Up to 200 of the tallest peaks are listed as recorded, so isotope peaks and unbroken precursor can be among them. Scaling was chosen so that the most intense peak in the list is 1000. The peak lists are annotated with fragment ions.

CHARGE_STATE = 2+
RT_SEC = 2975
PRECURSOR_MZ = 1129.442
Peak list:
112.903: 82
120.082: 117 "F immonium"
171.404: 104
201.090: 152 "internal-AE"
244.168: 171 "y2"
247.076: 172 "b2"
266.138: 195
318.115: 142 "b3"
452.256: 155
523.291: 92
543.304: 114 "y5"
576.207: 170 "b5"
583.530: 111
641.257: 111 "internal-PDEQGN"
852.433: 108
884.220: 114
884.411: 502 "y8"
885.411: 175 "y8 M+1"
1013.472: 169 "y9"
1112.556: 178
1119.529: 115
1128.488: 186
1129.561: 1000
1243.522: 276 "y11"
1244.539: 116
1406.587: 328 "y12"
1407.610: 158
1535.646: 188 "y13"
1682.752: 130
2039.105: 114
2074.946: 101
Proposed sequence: N[+0.9840]MAEEFEYDDEPDEQGNPK
Estimated confidence: high
Molecular formula: C94H132N22O41S | Calculated mass: 2256.8641 Da | From protein: Cytochrome c1, heme protein, mitochondrial (CYT1, P07143) | Protein positions: 127-145 | Species: Saccharomyces cerevisiae | Precursor neutral mass: 2256.869 Da

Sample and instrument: The biological source of the sample is Saccharomyces cerevisiae. Sample details: material: mitochondria; genotype: wild type; method: Orbitrap Exploris 480, DDA positive mode. Proteins were digested with trypsin. Ion dissociation was performed by HCD.